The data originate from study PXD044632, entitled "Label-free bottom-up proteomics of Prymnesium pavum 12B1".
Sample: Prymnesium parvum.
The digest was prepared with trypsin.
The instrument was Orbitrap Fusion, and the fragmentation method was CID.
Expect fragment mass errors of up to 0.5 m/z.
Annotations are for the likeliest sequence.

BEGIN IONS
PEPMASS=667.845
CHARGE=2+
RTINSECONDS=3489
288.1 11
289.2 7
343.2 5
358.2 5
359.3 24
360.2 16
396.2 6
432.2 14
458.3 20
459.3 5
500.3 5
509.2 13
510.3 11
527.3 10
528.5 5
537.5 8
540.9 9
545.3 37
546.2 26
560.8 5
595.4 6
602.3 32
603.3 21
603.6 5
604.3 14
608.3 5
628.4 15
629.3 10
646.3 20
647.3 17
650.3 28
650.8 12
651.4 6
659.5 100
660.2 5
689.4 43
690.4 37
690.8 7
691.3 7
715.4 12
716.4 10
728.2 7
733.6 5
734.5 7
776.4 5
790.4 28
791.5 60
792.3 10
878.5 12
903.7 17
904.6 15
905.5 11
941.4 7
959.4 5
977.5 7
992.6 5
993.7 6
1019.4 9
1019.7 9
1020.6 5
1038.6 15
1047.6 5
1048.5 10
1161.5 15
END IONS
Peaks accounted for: 288.1 = y2 | 359.3 = y3 | 458.3 = y4 | 545.3 = y5 | 602.3 = y6 | 689.4 = y7 | 790.4 = y8 | 903.7 = y9 | 432.2 = b5 | 646.3 = b7 | 1047.6 = b12 | 715.4 = b8-H2O | 959.4 = b11-NH3 | 527.3 = b6-H2O or y5-H2O | 459.3 = y4 iso1
Putative peptide: GASTDLTSGSVALR
Estimated probability: 99%
Chemical formula: C54H95N17O22; Explained intensity: 31%; Protein match: Uncharacterized protein (AB1Y20_009323, A0AB34K449); Species: Prymnesium parvum; Measured neutral mass: 1333.675 Da